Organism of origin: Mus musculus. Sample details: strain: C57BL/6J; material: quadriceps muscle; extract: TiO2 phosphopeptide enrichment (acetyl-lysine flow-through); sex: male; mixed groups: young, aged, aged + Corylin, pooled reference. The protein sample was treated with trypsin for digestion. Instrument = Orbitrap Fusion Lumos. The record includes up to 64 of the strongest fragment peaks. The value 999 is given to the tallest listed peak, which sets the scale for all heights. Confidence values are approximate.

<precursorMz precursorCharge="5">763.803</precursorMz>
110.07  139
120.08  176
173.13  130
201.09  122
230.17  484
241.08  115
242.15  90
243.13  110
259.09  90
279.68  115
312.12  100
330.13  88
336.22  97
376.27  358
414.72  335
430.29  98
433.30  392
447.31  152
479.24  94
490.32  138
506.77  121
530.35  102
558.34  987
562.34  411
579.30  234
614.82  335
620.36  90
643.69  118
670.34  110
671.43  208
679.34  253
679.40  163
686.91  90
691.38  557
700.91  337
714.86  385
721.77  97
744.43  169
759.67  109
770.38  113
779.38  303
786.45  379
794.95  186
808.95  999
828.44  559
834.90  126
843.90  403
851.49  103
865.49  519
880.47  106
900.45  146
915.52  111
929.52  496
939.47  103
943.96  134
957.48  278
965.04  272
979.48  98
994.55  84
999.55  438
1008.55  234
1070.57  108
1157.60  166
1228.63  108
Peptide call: (+229.16)-K(+72.02)QIDQEK(+229.16)SELQASLEEAEASLEHEEGK(+229.16)
Confidence: likely
Precursor neutral mass: 3813.979 Da
Fragment assignments:
376.27: y(1)
433.30: y(2)
562.34: y(3)
691.38: y(4)
828.44: y(5)
414.72: y(5) 2+
957.48: y(6)
479.24: y(6) 2+
1070.57: y(7)
1157.60: y(8)
579.30: y(8) 2+
1228.63: y(9)
614.82: y(9) 2+
679.34: y(10) 2+
714.86: y(11) 2+
779.38: y(12) 2+
843.90: y(13) 2+
900.45: y(14) 2+
943.96: y(15) 2+
979.48: y(16) 2+
430.29: b(1)
558.34: b(2)
279.68: b(2) 2+
671.43: b(3)
336.22: b(3) 2+
786.45: b(4)
700.91: b(7) 2+
744.43: b(8) 2+
808.95: b(9) 2+
865.49: b(10) 2+
929.52: b(11) 2+
965.04: b(12) 2+
643.69: b(12) 3+
1008.55: b(13) 2+
939.47: y(6)-H2O
670.34: y(10)-H2O 2+
770.38: y(12)-H2O 2+
834.90: y(13)-H2O 2+
999.55: b(13)-H2O 2+
530.35: a(2)
201.09: int. EA
241.08: int. EE-H2O
242.15: int. QI
243.13: int. EL
259.09: int. EE
312.12: int. EEA-H2O
330.13: int. EEA
110.07: Imm-H
230.17: whole tag